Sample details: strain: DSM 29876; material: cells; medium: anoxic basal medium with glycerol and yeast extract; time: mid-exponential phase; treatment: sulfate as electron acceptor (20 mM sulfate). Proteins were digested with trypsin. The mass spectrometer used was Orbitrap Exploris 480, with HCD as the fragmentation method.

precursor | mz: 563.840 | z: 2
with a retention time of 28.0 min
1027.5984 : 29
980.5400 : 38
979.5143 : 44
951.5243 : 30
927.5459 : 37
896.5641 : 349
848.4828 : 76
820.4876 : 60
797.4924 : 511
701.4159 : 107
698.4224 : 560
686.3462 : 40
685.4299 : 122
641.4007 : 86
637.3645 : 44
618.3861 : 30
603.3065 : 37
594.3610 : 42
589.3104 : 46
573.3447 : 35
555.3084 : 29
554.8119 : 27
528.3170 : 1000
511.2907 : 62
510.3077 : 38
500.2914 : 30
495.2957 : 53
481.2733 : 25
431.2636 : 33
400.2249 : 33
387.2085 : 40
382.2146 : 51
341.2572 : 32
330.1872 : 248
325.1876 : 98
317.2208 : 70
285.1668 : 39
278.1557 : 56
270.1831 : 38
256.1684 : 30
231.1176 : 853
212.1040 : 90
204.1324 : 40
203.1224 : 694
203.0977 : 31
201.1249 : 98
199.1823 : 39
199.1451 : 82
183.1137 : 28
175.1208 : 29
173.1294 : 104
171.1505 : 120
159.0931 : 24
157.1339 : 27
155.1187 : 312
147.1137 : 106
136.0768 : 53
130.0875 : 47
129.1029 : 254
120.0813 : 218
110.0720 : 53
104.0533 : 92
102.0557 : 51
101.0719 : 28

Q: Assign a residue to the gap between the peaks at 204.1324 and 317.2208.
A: It works out to 113.0884, which fits leucine or isoleucine (L/I) (residue mass 113.0841).

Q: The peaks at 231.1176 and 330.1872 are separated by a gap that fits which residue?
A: Measured gap 99.0696 versus residue mass 99.0684: a match to valine (V).

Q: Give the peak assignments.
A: [(147.1137, "y1 +K"), (204.1324, "y2 +G"), (317.2208, "y3 +I"), (431.2636, "y4 +N"), (528.3170, "y5 +P"), (641.4007, "y6 +I"), (698.4224, "y7 +G"), (797.4924, "y8 +V"), (896.5641, "y9 +V"), (1027.5984, "y10 +M"), (231.1176, "b2 +VM"), (330.1872, "b3 +V"), (129.1029, "y1-H2O"), (130.0875, "y1-NH3"), (511.2907, "y5-NH3"), (203.1224, "a2"), (171.1505, "internal VV-CO"), (199.1451, "internal VV"), (212.1040, "internal PN"), (256.1684, "internal VVG"), (270.1831, "internal VGI"), (325.1876, "internal IPN"), (387.2085, "internal MVVG"), (104.0533, "M immonium")]

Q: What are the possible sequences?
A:
1. VMVVGIPNIGK - 99%

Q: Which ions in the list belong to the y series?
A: y1, y2, y3, y4, y5, y6, y7, y8, y9 and y10.

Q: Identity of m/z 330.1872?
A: The identity of the m/z 330.1872 peak is b3: the first 3 residues (VMV), charge 1+.

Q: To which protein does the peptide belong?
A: Ribosome biogenesis GTPase A (DEACI_0885, A0A8S0XCP4), residues 122 to 132.

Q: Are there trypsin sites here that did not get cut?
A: No missed sites.